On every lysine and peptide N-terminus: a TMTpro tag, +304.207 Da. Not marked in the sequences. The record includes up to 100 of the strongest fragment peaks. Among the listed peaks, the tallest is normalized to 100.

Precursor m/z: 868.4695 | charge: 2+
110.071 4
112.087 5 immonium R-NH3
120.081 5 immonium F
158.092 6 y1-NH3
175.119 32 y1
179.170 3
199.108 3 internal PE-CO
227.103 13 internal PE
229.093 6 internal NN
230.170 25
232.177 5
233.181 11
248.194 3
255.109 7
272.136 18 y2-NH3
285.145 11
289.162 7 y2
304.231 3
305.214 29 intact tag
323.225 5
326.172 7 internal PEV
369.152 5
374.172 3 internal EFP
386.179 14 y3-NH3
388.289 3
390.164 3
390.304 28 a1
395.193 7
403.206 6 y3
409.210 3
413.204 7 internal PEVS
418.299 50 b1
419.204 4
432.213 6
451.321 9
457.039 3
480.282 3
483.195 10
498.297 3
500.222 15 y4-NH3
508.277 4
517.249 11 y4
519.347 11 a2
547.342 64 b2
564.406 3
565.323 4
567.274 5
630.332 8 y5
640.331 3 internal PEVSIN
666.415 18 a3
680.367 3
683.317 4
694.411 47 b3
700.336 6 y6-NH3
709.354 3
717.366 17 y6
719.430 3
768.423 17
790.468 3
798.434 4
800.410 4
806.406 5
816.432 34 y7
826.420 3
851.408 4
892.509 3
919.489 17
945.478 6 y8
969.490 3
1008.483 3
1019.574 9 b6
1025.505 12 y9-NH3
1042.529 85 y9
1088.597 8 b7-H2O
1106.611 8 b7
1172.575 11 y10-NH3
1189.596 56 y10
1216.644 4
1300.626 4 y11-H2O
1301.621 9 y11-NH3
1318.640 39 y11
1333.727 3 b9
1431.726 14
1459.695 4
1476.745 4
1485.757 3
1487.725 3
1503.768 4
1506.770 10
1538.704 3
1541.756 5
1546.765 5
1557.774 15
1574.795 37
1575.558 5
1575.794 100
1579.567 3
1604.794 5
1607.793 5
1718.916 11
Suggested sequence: LEFPEVSINNNR - 99%
PTMs: only the fixed ones
Chemical formula: C70[13C]7H123N19[15N]2O24
Precursor error: +1.1 ppm
Backbone bonds with an ion: 11 of 11
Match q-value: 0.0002
Protein: Laminin subunit alpha-1 (Lama1, P19137)
Residues: 2196-2207
Species: Mus musculus
Neutral mass: 1734.924 Da
Order taken from the database: none

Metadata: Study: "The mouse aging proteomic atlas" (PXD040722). Sample from Mus musculus. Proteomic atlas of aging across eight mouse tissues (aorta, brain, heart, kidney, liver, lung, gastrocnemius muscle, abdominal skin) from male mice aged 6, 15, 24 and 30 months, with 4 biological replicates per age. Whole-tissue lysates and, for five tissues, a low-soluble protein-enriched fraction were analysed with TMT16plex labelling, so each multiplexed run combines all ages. Sample conditions: strain: C57BL/6J; genotype: wild type; mixed in run: ages 6, 15, 24 and 30 months. Proteolysis was carried out with trypsin. For these measurements the instrument was Orbitrap Fusion Lumos.